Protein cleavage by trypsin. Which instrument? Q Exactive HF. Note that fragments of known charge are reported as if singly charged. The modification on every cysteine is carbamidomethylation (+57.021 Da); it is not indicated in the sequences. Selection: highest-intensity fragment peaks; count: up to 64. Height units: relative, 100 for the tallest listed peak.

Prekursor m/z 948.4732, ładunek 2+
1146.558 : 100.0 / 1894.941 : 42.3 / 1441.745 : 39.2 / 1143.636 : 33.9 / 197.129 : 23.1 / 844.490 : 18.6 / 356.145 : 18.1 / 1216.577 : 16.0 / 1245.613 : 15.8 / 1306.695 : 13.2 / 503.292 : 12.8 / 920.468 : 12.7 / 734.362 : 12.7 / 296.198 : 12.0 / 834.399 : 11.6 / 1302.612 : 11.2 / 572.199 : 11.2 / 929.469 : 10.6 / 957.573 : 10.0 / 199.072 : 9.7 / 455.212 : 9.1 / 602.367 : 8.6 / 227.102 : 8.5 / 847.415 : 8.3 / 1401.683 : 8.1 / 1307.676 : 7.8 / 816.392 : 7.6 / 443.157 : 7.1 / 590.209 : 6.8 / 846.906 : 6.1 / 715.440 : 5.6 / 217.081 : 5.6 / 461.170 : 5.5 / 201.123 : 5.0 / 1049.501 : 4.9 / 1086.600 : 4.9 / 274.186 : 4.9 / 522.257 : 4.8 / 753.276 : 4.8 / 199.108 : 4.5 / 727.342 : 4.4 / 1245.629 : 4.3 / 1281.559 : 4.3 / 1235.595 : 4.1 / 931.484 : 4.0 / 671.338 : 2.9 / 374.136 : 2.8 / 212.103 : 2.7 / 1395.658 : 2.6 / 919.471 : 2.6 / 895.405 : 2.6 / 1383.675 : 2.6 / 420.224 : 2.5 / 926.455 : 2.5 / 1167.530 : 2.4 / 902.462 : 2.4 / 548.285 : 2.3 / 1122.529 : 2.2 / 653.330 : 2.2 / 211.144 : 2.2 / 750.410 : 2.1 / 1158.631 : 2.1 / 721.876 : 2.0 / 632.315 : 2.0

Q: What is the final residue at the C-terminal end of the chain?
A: It is lysine (K).

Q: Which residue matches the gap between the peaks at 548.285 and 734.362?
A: The residue mass of tryptophan (W) is 186.079, which matches the gap of 186.077.

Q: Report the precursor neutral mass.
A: The calculation (m/z − 1.00728) × 2 returns 1894.932 Da.

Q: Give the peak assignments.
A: 420.224 [y3 +SWK]; 548.285 [y4 +Q]; 734.362 [y5 +W]; 920.468 [y7 +SV]; 1049.501 [y8 +E]; 1146.558 [y9 +P]; 1245.629 [y10 +V]; 1441.745 [y12 +PV]; 227.102 [b2 +PE]; 356.145 [b3 +E]; 455.212 [b4 +V]; 750.410 [b7 +PVV]; 902.462 [y7-H2O]; 199.108 [a2]; 296.198 [internal VPV]; 727.342 [internal PESVWQ]

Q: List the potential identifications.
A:
#1 PEEVPVVPESVWQSWK (99%)

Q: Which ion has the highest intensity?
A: m/z 1146.558 is assigned as y9, that is, the last 9 residues (PESVWQSWK), charge 1+.